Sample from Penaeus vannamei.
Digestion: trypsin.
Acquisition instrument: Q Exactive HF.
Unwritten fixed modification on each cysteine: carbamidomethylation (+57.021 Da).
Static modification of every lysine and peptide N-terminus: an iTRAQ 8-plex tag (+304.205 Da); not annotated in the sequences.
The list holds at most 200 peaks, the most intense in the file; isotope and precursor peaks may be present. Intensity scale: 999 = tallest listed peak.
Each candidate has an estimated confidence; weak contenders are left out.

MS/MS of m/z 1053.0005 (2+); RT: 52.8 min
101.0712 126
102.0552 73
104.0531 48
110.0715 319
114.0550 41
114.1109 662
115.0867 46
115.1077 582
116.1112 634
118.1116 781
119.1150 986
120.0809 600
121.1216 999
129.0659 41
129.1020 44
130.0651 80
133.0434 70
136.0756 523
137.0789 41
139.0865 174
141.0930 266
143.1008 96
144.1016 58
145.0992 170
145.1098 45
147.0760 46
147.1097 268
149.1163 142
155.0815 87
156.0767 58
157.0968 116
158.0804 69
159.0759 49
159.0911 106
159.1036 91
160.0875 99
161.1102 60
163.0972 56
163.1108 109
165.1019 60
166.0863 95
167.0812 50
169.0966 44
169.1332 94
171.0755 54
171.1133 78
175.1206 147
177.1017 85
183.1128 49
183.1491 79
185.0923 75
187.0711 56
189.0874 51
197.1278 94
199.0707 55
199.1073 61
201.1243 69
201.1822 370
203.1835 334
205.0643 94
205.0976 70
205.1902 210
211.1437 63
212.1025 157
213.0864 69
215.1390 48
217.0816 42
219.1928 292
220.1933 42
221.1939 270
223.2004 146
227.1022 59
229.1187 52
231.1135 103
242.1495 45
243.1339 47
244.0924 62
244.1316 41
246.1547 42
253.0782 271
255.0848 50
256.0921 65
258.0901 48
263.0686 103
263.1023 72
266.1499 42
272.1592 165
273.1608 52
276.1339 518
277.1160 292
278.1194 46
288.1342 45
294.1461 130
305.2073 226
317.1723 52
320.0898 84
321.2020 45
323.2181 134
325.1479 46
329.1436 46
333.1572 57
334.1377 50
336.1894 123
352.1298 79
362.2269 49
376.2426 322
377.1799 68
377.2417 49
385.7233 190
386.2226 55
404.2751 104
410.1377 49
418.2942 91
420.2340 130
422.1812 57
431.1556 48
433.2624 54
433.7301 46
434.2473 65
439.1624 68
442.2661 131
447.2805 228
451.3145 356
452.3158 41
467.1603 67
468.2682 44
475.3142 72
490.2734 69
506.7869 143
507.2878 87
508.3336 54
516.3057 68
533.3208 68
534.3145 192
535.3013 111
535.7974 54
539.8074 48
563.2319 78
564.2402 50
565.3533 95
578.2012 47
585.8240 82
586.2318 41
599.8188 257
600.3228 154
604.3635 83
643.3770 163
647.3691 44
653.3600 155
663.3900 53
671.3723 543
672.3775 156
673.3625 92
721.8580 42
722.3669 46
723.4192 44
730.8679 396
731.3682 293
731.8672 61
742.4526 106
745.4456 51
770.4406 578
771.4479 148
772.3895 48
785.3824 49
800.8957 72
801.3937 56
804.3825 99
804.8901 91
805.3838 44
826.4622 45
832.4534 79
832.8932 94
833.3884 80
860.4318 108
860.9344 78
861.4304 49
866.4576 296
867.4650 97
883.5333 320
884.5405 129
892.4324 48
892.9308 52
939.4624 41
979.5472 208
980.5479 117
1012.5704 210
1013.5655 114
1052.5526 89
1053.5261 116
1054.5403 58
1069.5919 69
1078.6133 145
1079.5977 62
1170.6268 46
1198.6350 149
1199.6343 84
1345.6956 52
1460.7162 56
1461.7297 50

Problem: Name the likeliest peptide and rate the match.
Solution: AASHVIEGEFDM(ox)GFQF
Match confidence: 99%
Competing matches: n/a

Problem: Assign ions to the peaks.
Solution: 166.0863 y1, 294.1461 y2, 376.2426 b1, 447.2805 b2, 534.3145 b3, 671.3723 b4, 770.4406 b5, 883.5333 b6, 1012.5704 b7, 1069.5919 b8, 535.3013 b8++, 1198.6350 b9, 599.8188 b9++, 1345.6956 b10, 673.3625 b10++, 1460.7162 b11, 730.8679 b11++, 804.3825 b12++, 832.8932 b13++, 276.1339 y2-H2O, 277.1160 y2-NH3, 516.3057 b3-H2O, 653.3600 b4-H2O, 721.8580 b11-H2O++, 643.3770 a4, 742.4526 a5, 320.0898 DM(ox)G internal, 333.1572 GFQ internal, 334.1377 GEF internal, 352.1298 M(ox)GF internal, 410.1377 FDM(ox) internal, 467.1603 FDM(ox)G internal, 101.0712 imm(Q), 102.0552 imm(E), 104.0531 imm(M), 110.0715 imm(H), 114.1109 tag reporter, 115.1077 tag reporter, 116.1112 tag reporter, 118.1116 tag reporter, 119.1150 tag reporter, 121.1216 tag reporter, 278.1194 y2-NH3 isotope, 600.3228 b9++ isotope, 672.3775 b4 isotope, 731.3682 b11++ isotope, 731.8672 b11++ 2nd isotope, 771.4479 b5 isotope, 804.8901 b12++ isotope, 833.3884 b13++ isotope, 884.5405 b6 isotope, 1013.5655 b7 isotope, 1199.6343 b9 isotope, 1461.7297 b11 isotope

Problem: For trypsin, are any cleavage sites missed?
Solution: Missed sites: 0.

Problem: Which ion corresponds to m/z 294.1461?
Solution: The peak at m/z 294.1461 comes from y2, that is, the last 2 residues (QF), charge 1+.